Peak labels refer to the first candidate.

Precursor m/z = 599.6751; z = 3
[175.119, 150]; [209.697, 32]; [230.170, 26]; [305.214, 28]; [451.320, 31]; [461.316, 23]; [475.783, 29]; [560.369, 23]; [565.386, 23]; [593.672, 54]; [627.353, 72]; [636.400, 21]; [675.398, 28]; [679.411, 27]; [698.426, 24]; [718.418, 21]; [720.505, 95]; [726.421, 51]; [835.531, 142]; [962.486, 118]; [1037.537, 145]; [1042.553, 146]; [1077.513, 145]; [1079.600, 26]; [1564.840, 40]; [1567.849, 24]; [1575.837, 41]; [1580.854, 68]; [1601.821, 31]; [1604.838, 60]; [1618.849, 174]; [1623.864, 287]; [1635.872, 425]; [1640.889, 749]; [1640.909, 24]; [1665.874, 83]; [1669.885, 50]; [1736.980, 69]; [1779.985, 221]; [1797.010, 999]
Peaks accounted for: 175.119 [y1], 305.214 [intact tag], 461.316 [b1], 475.783 [y5++], 593.672 [prec-H2O+++], 718.418 [b3], 720.505 [y3], 835.531 [y4], 962.486 [b5], 1077.513 [b6], 1079.600 [y6], 1797.010 [prec]
Putative peptide: [TMTpro]-RQEEN[Deamidated]DK[TMTpro]LR
Posterior probability: 0.99
Modifications: a TMTpro tag on the N-terminus, deamidation on N5 and a TMTpro tag on K7; Calculated monoisotopic mass: 1796.0038 Da; Precursor mass error: -0.2 ppm; Matched intensity: 38%; Bonds covered: 6 of 8; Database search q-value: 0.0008; From protein: Spectrin alpha chain, non-erythrocytic 1 (SPTAN1, A0A9F2WB58); Residues: 2216-2224; Precursor neutral mass: 1796.003 Da

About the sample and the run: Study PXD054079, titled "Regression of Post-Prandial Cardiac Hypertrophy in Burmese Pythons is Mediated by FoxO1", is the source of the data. The sample was obtained from Python bivittatus. Recorded for this sample: material: heart ventricle tissue; mixed: pooled feeding timepoints (TMT multiplex). The digesting enzyme was trypsin. Data were collected on Q Exactive HF-X. These are deconvoluted peaks, so an ion of higher charge, the precursor included, can appear at its 1+ m/z.